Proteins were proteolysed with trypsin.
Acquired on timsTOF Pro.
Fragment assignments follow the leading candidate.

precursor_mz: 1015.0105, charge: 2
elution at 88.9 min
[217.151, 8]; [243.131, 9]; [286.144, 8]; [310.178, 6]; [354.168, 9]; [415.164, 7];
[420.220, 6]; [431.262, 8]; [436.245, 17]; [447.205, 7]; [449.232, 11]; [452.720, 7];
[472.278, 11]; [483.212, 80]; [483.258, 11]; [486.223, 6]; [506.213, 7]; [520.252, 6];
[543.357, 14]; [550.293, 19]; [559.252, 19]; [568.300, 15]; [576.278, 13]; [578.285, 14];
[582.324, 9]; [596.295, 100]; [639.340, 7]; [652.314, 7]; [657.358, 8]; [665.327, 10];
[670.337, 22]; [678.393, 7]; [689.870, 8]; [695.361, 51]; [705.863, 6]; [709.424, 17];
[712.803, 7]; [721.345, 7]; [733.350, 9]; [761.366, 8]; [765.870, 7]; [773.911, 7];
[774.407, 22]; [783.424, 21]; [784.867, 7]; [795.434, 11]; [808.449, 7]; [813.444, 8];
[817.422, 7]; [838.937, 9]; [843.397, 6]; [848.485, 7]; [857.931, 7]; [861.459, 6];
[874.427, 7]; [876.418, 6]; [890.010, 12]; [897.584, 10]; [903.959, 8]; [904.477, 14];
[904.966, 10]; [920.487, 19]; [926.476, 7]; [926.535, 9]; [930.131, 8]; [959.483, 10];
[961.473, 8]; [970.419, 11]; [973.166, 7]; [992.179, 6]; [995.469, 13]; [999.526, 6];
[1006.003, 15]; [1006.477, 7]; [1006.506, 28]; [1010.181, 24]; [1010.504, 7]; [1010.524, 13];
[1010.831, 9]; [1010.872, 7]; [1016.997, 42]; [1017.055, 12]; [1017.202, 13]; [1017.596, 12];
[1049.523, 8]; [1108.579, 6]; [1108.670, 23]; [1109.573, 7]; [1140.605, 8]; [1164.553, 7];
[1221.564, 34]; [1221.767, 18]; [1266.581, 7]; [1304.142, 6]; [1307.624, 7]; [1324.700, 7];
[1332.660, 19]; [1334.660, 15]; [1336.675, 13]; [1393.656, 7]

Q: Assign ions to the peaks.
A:
ion	m/z
b5	596.295
b4	483.212
b6	695.361
y11	1221.564
precursor-NH3++	1006.506
y6	670.337
y7	783.424
y8	920.487
y4	436.245
precursor-H2O++	1006.003
a5	568.300
y12	1334.660
b5-H2O	578.285
y17++	959.483
b3	354.168
y9	1049.523
y10	1164.553
y14++	773.911
b7	808.449

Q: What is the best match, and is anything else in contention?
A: (pyro)-QELEIVLGDEHISFTTSK
Probability: 99%
Runners-up: none found